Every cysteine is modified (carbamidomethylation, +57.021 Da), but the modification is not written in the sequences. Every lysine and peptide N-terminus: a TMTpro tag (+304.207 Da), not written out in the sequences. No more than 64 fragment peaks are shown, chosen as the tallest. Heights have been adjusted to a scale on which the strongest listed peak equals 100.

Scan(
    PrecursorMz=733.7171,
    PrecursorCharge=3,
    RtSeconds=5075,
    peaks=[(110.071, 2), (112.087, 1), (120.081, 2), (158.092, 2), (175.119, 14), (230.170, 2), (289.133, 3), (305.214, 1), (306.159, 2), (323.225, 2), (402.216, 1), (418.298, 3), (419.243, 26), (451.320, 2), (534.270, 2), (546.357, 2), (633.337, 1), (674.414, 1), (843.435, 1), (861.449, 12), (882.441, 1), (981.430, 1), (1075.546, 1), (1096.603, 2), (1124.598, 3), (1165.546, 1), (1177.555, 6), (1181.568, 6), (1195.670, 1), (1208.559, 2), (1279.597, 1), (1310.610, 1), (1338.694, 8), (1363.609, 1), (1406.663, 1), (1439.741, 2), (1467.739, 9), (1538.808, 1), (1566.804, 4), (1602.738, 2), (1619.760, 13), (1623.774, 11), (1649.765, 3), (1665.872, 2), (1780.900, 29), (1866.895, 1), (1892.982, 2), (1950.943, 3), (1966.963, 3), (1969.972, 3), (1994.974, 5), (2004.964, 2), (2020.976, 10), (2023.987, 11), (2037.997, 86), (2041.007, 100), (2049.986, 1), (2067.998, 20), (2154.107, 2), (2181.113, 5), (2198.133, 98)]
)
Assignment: unidentified

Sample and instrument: Sampled organism(s): Rattus norvegicus. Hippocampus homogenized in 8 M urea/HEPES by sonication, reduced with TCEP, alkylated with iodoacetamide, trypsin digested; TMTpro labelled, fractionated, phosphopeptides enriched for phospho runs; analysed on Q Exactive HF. Conditions of this sample: material: hippocampus; time: aged (70 weeks old at start); tmt mix: ethanol gavage and water gavage rats; fraction: 20. The proteins had been digested by trypsin. Instrument = Q Exactive HF.